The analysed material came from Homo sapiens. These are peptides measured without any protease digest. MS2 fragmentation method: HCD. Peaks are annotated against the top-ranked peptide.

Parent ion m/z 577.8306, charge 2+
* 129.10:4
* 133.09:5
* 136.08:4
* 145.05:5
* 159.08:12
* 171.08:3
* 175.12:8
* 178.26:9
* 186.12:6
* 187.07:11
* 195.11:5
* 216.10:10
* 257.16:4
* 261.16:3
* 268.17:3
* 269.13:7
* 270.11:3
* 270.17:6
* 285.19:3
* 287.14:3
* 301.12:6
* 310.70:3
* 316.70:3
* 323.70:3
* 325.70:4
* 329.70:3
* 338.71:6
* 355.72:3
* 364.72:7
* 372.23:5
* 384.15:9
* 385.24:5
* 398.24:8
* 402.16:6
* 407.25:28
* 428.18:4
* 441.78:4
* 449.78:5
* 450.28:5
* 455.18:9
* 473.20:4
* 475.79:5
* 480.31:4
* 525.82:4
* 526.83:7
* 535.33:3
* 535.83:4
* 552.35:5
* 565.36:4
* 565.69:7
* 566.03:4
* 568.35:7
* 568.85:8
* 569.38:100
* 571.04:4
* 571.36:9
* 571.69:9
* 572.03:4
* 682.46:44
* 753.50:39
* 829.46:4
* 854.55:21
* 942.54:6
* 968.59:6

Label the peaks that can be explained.
175.12 y1, 569.38 y5, 285.19 y5²⁺, 682.46 y6, 753.50 y7, 854.55 y8, 968.59 y9, 187.07 b2, 301.12 b3, 402.16 b4, 473.20 b5, 552.35 y5-NH3, 475.79 y9-H2O²⁺, 384.15 b4-H2O, 455.18 b5-H2O, 159.08 a2, 216.10 internal NT, 269.13 internal ANT-H2O, 287.14 internal ANT

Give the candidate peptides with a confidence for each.
DANTALPLALR - near certain